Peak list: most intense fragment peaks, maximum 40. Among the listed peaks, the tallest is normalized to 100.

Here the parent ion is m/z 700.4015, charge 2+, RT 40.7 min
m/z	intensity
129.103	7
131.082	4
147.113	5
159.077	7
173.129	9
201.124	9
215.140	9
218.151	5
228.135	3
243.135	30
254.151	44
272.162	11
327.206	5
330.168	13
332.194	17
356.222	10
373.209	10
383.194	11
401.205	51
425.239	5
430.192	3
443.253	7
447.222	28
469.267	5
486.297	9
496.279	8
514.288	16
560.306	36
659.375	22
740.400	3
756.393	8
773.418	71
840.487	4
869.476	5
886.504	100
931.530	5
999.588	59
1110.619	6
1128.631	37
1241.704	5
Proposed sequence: ASLEILNVLDNAK
Match probability: 0.99
Modified residues: none
Chemical formula: C61H106N16O21
Theoretical neutral mass: 1398.7718 Da
Error: +11.9 ppm
Taxon: Methanococcus maripaludis
Order taken from the database: A1-S2
Explained peaks:
129.103  y1-H2O
131.082  a2
147.113  y1
159.077  b2
201.124  y2-NH3
215.140  internal LE-CO
218.151  y2
228.135  internal LN
243.135  internal LE
254.151  b3-H2O
272.162  b3
327.206  internal LNV
330.168  internal SLE
332.194  y3
356.222  internal LEI
373.209  a4
383.194  b4-H2O
401.205  b4
430.192  y4-NH3
443.253  internal SLEI
447.222  y4
486.297  a5
496.279  b5-H2O
514.288  b5
560.306  y5
659.375  y6
756.393  y7-NH3
773.418  y7
840.487  b8
869.476  y8-NH3
886.504  y8
999.588  y9
1110.619  y10-H2O
1128.631  y10
1241.704  y11

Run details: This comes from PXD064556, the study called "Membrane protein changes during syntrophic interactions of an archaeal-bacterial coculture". The study covers Nitratidesulfovibrio vulgaris str. Hildenborough and Methanococcus maripaludis S2. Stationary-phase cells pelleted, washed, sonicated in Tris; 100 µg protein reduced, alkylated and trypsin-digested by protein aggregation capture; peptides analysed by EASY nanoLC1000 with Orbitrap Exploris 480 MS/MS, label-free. Conditions of this sample: material: whole cells; medium: CCMA medium, anaerobic, 37 °C; time: stationary phase. Protein cleavage by trypsin. For these measurements the instrument was Orbitrap Exploris 480 and fragmentation was done by HCD.